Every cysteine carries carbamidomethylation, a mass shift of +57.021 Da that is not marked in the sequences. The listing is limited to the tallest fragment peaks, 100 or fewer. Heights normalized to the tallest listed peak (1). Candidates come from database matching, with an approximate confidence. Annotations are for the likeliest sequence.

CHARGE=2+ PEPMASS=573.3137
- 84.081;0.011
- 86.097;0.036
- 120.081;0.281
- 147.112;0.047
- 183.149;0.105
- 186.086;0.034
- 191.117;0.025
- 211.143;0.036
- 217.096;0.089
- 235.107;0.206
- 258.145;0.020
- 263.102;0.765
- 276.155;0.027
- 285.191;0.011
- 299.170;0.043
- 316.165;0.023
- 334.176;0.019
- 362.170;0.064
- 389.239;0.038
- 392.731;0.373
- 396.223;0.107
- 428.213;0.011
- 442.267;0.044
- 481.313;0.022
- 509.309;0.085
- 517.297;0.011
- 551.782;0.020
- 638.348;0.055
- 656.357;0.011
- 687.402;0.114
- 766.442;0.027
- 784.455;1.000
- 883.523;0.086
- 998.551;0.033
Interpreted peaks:
- 147.11: y1
- 276.16: y2
- 389.24: y3
- 517.30: y4
- 687.40: y6
- 784.46: y7
- 392.73: y7++
- 883.52: y8
- 442.27: y8++
- 998.55: y9
- 263.10: b2
- 362.17: b3
- 258.15: y2-H2O
- 766.44: y7-H2O
- 235.11: a2
- 334.18: a3
- 183.15: internal PI-CO
- 186.09: internal GQ
- 211.14: internal PI
- 299.17: internal IGQ
- 396.22: internal PIGQ
- 428.21: internal GQIE
- 509.31: internal PIGQI
- 638.35: internal PIGQIE
- 84.08: imm. K-NH3
- 86.10: imm. L/I
- 120.08: imm. F
Peptide: FDVPIGQIEK
Estimated probability: 99%
Elemental formula: C53H84N12O16; Matched intensity: 95%; Bonds covered: 8 of 9; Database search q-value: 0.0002; Neutral mass: 1144.613 Da; Order not shown by the fragments: I5-G6

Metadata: The proteins were cleaved with trypsin. The data come from Q Exactive Plus.